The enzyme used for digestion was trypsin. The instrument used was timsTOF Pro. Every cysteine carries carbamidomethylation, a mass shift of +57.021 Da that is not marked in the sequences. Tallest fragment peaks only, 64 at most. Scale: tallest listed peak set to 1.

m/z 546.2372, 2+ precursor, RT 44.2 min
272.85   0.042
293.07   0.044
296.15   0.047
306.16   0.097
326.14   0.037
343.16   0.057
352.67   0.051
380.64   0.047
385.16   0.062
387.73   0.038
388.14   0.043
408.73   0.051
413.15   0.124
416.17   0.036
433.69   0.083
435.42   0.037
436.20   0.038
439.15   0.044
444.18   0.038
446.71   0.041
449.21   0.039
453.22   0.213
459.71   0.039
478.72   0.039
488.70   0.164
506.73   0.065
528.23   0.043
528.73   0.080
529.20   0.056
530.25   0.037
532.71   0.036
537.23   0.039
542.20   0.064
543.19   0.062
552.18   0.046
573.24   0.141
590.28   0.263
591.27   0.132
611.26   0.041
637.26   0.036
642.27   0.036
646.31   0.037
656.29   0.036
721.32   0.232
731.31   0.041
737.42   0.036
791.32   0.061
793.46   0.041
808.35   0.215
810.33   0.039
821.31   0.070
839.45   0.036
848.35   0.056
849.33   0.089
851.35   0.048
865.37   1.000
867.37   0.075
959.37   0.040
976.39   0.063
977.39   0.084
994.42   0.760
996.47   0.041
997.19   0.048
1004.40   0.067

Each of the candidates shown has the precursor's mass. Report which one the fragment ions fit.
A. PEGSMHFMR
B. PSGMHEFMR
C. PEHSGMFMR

A, sequence PEGSMHFMR.

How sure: secure, 99%
Assignments: 306.16 (y2), 413.15 (internal GSMH), 416.17 (internal MHF), 436.20 (y3-NH3), 453.22 (y3), 488.70 (y8-H2O++), 537.23 (precursor-H2O++), 573.24 (y4-NH3), 590.28 (y4), 721.32 (y5), 791.32 (y6-NH3), 808.35 (y6), 848.35 (y7-NH3), 865.37 (y7), 976.39 (y8-H2O), 977.39 (y8-NH3), 994.42 (y8)